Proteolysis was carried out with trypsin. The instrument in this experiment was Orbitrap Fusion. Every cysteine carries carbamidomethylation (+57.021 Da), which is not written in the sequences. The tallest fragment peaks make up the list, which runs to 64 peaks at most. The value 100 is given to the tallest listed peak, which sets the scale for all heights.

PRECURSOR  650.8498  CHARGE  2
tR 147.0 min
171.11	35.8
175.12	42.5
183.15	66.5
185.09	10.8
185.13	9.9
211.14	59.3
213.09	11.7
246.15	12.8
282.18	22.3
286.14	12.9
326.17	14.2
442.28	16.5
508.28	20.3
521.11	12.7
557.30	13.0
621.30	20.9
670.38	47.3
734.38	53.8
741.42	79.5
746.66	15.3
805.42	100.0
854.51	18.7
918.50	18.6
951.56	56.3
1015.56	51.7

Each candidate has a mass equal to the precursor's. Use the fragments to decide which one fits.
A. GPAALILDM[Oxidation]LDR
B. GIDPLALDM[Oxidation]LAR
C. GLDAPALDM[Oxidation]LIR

Choose B, GIDPLALDM[Oxidation]LAR.

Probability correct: 0.99
Fragment ions: 171.11 = b2; 175.12 = y1; 183.15 = PL-CO internal; 185.09 = DP-CO internal; 185.13 = LA internal; 211.14 = PL internal; 213.09 = DP internal; 246.15 = y2; 282.18 = PLA internal; 286.14 = b3; 326.17 = IDP internal; 442.28 = y4-CH4SO; 508.28 = y9++; 557.30 = y5-CH4SO; 621.30 = y5; 670.38 = y6-CH4SO; 734.38 = y6; 741.42 = y7-CH4SO; 805.42 = y7; 854.51 = y8-CH4SO; 918.50 = y8; 951.56 = y9-CH4SO; 1015.56 = y9